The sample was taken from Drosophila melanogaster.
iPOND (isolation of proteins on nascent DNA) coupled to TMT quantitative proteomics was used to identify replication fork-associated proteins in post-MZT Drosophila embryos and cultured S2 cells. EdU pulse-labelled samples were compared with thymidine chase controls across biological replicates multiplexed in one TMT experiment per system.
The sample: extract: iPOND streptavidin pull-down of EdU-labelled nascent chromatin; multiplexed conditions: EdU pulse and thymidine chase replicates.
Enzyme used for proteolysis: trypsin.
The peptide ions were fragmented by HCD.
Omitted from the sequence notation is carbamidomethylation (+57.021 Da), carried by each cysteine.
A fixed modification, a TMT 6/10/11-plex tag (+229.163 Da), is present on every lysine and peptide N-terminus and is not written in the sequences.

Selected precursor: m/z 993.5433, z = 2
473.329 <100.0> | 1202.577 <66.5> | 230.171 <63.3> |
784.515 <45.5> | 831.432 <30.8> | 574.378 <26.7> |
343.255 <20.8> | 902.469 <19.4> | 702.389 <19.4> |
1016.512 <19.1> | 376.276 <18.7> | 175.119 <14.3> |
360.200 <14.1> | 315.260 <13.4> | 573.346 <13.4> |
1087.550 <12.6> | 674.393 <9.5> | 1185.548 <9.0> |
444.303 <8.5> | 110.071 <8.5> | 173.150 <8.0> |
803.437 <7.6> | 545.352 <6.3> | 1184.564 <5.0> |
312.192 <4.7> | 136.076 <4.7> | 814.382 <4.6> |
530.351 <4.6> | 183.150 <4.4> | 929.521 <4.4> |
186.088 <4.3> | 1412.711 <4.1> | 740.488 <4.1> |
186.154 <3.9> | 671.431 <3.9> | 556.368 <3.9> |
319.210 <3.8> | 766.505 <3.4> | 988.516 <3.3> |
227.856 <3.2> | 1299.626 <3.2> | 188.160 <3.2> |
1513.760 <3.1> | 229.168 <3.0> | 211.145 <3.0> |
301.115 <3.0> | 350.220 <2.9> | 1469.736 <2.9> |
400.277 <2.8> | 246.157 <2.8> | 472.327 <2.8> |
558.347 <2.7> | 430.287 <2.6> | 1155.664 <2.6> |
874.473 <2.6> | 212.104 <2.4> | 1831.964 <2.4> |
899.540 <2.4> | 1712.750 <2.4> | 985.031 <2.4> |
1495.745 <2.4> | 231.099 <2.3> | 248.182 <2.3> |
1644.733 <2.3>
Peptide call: LTEEEANADPITPK
Probability correct: 0.99
Molecular formula: C81[13C]8H146N18[15N]2O30 | Share of listed intensity explained: 83% | Bonds covered: 13 of 13 | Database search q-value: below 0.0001 | Source protein: tRNA (guanine-N(7)-)-methyltransferase (Mettl1, O77263) | Location: 217-230 | Organism: Drosophila melanogaster | Residues the ladder does not order: none
Fragment assignments:
y1 376.276
y2 473.329
y3 574.378
y5 784.515
y6 899.540
y9 1155.664
b1 343.255
b2 444.303
b3 573.346
b4 702.389
b5 831.432
b6 902.469
b7 1016.512
b8 1087.550
b9 1202.577
b10 1299.626
b11 1412.711
b12 1513.760
y3-H2O 556.368
y5-H2O 766.505
b9-H2O 1184.564
b9-NH3 1185.548
b12-H2O 1495.745
a1 315.260
a3 545.352
a4 674.393
a5 803.437
a6 874.473
a7 988.516
precursor-NH3++ 985.031
PI-CO internal 183.150
AN internal 186.088
PI internal 211.145
TE internal 231.099
NAD internal 301.115
PIT internal 312.192
intact tag 230.171